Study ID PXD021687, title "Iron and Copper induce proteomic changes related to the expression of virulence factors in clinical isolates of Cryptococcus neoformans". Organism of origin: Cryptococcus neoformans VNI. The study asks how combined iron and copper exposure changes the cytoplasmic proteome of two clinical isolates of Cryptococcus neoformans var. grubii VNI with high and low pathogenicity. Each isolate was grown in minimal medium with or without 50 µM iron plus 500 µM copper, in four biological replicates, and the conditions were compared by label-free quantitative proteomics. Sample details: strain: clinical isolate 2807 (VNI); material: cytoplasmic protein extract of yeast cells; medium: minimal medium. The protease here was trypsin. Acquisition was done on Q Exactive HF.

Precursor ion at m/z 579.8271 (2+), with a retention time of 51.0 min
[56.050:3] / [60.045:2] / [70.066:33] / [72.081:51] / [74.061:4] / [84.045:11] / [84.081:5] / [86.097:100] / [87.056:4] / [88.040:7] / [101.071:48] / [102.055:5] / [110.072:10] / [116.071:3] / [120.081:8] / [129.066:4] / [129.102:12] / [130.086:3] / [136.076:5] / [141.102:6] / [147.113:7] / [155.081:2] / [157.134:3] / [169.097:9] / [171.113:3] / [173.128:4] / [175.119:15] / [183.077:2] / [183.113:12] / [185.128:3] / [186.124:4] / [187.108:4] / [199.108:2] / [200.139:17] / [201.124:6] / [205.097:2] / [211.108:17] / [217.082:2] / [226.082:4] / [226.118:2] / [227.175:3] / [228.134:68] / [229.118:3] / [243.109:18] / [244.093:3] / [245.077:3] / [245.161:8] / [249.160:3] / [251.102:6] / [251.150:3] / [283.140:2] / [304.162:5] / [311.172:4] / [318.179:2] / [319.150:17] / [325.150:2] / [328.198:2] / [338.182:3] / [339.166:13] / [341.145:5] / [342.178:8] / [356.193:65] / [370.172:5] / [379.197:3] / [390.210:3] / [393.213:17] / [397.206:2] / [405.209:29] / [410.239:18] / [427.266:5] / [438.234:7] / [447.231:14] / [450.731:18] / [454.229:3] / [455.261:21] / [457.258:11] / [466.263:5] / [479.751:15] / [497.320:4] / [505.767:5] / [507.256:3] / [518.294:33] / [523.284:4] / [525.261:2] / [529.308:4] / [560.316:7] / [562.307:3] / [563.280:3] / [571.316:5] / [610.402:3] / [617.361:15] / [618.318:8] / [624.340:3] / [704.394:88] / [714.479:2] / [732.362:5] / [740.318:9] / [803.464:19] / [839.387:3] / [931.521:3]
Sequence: LNQVSVITER
P(correct): 99%
Not ruled out: none
Formula: C49H87N15O17; Explained intensity: 66%; Bonds covered: 9 of 9; Species: Cryptococcus neoformans; Observed mass: 1157.640 Da
Peak labels:
  175.119 y1
  304.162 y2
  405.209 y3
  518.294 y4
  617.361 y5
  704.394 y6
  803.464 y7
  931.521 y8
  466.263 y8++
  523.284 y9++
  228.134 b2
  356.193 b3
  455.261 b4
  457.258 y8-H2O++
  211.108 b2-NH3
  338.182 b3-H2O
  339.166 b3-NH3
  438.234 b4-NH3
  525.261 b5-NH3
  624.340 b6-NH3
  200.139 a2
  328.198 a3
  427.266 a4
  571.316 parent-NH3++
  169.097 int(VS-H2O)
  187.108 int(VS)
  243.109 int(NQ)
  342.178 int(NQV)
  60.045 S immonium
  72.081 V immonium
  74.061 T immonium
  84.045 E-H2O immonium
  86.097 L/I immonium
  87.056 N immonium
  101.071 Q immonium
  102.055 E immonium
Probable second peptide in the scan: HIGTDTDVPAGDIGTGGR, charge 3, m/z 580.28; its peaks: b2 251.150, y4 390.210, y5 447.231, y6 560.316, y8 732.362, b7 740.318, b8 839.387